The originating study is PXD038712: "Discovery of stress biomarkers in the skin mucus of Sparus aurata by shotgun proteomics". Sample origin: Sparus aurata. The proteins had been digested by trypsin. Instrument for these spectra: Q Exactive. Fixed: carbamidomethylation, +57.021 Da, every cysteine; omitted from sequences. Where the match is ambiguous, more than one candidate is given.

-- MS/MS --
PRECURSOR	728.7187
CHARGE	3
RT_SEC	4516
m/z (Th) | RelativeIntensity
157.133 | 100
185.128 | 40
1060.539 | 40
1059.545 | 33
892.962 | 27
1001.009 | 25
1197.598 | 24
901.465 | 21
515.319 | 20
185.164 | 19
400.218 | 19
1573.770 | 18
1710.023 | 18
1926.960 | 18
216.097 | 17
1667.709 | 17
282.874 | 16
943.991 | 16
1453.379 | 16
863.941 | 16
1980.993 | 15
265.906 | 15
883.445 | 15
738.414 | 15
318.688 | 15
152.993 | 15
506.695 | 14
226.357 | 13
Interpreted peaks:
515.319	y5
901.465	y9
1059.545	y11
892.962	y17²⁺
185.128	b2
400.218	b4
863.941	b17²⁺
157.133	a2
216.097	NT internal
1060.539	y11 M+1
Match: AINTLVTQFHSASANNGPTLK, probability 90%
Mods: none
Chemical formula: C95H154N28O31
Share of listed intensity explained: 52%
Protein: S100/CaBP-9k-type calcium binding subdomain domain-containing protein (s100v2, A0A671UBC5)
Protein positions: 10-30
Order not shown by the fragments: A1-I2, N3-T4, L5-H10, S11-A12, S13-N16, P18-K21